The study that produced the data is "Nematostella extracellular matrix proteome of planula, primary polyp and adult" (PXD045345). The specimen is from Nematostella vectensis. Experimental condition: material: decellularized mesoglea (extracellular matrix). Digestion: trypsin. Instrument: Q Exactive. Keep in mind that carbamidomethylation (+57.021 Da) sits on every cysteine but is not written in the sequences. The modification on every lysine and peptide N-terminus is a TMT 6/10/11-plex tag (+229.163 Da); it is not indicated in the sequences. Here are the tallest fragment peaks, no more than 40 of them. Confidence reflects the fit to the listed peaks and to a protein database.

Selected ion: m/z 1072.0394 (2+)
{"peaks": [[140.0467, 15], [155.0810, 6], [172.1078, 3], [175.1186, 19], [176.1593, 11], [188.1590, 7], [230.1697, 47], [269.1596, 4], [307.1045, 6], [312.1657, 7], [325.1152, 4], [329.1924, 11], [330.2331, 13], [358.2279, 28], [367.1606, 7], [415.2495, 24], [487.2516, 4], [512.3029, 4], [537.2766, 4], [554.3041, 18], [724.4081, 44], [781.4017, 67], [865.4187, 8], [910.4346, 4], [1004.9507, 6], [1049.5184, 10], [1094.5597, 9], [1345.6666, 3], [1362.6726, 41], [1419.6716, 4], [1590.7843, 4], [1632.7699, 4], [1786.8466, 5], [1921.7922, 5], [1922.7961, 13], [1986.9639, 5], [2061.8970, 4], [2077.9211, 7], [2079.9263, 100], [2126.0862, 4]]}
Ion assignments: 175.1186 (y1 +R); 329.1924 (y3 +PG); 554.3041 (y6 +PGA); 724.4081 (y8 +GL); 1094.5597 (y12); 1362.6726 (y15 +PGN); 358.2279 (b1 +Q); 415.2495 (b2 +G); 512.3029 (b3 +P); 781.4017 (b6 +PGD); 1049.5184 (b9 +PGN); 1419.6716 (b13); 312.1657 (y3-NH3); 537.2766 (y6-NH3); 330.2331 (a1); 155.0810 (internal GP); 367.1606 (internal PPGD); 230.1697 (cleaved tag)
Leading candidate: QGPPGDPGNPGTDGLPGAPGR
Estimated confidence: high
Mass error: -0.7 ppm | Bond coverage: 9 of 20 | Neutral mass: 2142.064 Da | Stretches of unproven order: P4-D6, P7-N9, P10-D13, G14-L15, P16-A18, P19-G20